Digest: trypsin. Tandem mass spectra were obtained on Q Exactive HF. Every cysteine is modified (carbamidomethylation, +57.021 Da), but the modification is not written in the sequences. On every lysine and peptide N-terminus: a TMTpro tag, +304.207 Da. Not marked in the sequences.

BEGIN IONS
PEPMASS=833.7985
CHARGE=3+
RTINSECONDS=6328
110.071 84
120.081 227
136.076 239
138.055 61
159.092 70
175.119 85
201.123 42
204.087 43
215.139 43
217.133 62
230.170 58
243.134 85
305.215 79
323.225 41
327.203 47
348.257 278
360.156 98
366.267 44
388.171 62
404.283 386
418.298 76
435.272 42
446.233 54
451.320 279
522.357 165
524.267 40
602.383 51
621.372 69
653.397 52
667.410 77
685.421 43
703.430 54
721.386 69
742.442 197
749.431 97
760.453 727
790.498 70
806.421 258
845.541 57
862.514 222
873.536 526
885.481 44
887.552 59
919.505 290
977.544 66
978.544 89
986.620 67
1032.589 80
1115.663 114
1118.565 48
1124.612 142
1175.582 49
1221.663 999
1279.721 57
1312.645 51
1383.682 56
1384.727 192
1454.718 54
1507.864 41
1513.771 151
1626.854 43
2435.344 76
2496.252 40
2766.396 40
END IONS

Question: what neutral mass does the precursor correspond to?
(m/z − 1.00728) × 3 = 2498.374 Da.

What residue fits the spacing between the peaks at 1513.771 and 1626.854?
Delta = 113.083; match: leucine or isoleucine (L/I) (residue mass 113.084).

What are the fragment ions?
F immonium	120.081
Y immonium	136.076
y1	175.119
int(IE-CO)	215.139
int(IE)	243.134
whole tag	305.215
int(PFD)	360.156
b1	404.283
y3	435.272
b3	602.383
y5	621.372
b4-H2O	685.421
b4	703.430
b5-H2O	742.442
y6	749.431
b5	760.453
a6	845.541
y7	862.514
b6	873.536
y8	977.544
b7	986.620
b8	1115.663
y9	1124.612
y10	1221.663
y11	1384.727
y12	1513.771
y13	1626.854

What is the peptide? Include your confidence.
1) VPTTGIIEYPFDLQSVIFR (99%)

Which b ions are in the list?
b1, b3, b4, b5, b6, b7 and b8.

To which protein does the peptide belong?
Guanine nucleotide-binding protein G(q) subunit alpha (Gnaq, P82471), residues 184 to 202.

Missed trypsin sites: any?
There are none.

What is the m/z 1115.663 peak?
The signal at m/z 1115.663 corresponds to b8, namely the first 8 residues (VPTTGIIE), charge 1+.